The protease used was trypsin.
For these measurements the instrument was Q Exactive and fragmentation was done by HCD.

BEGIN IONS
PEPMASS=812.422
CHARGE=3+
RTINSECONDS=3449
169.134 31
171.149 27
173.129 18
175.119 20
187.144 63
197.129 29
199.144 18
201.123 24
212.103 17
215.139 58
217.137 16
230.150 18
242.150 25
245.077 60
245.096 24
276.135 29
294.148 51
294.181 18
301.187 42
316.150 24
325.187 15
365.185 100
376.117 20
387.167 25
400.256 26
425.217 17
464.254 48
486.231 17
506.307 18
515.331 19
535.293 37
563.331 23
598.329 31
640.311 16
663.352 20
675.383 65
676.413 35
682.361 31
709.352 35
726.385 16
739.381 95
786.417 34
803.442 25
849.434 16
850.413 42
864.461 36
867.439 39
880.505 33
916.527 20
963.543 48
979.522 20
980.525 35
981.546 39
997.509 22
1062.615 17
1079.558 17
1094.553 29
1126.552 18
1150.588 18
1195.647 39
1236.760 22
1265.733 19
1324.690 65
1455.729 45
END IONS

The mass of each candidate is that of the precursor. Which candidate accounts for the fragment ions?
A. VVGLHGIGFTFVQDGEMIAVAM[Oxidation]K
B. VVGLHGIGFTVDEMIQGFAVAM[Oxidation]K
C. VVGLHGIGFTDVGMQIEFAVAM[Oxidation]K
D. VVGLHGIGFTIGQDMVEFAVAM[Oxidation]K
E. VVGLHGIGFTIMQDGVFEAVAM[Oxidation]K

Answer: B (VVGLHGIGFTVDEMIQGFAVAM[Oxidation]K). Matching b and y ions: 10 for A, 18 for B, 13 for C, 11 for D and 10 for E.

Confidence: 99%
Ions assigned: 294.148 -> y2+ +M[Oxidation]K; 365.185 -> y3+ +A; 464.254 -> y4+ +V; 535.293 -> y5+ +A; 682.361 -> y6+ +F; 739.381 -> y7+ +G; 867.439 -> y8+ +Q; 980.525 -> y9+ +I; 199.144 -> b2+ +VV; 506.307 -> b5+ +GLH; 563.331 -> b6+ +G; 676.413 -> b7+ +I; 880.505 -> b9+ +GF; 981.546 -> b10+ +T; 1195.647 -> b12+ +VD; 598.329 -> b12++; 1324.690 -> b13+ +E; 1455.729 -> b14+ +M; 230.150 -> y2-CH4SO+; 301.187 -> y3-CH4SO+; 400.256 -> y4-CH4SO+; 675.383 -> y7-CH4SO+; 803.442 -> y8-CH4SO+; 850.413 -> y8-NH3+; 916.527 -> y9-CH4SO+; 963.543 -> b10-H2O+; 1062.615 -> b11-H2O+; 171.149 -> a2+; 173.129 -> TV-CO internal; 201.123 -> TV internal; 242.150 -> IQ internal; 245.077 -> DE internal; 276.135 -> GFA internal; 316.150 -> TVD internal; 376.117 -> DEM internal